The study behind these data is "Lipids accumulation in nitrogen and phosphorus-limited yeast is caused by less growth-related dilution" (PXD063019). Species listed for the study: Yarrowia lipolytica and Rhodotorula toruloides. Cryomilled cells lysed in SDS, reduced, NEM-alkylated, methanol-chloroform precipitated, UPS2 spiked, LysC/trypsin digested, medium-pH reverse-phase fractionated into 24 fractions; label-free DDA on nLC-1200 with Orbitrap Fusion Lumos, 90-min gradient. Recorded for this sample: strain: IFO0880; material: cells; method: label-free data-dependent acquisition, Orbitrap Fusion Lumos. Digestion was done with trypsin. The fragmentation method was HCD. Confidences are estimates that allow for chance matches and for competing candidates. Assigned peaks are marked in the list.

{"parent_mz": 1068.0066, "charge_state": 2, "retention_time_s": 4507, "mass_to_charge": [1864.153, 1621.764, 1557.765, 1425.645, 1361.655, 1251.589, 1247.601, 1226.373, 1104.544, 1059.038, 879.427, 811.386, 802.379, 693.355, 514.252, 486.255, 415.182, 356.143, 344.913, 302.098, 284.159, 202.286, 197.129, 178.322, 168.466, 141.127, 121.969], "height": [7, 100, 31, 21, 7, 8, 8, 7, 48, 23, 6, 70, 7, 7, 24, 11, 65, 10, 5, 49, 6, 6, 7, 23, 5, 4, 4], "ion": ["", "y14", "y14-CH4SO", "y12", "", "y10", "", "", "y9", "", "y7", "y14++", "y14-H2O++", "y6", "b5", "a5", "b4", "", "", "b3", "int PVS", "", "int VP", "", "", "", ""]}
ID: DGELVPVSSM(ox)PQWAQEAFK (fairly high, 90%)
Mods: oxidation on M10; Molecular formula: C95H143N23O31S; Theoretical neutral mass: 2134.0041 Da; Precursor mass error: -2.6 ppm; Share of listed intensity explained: 81%; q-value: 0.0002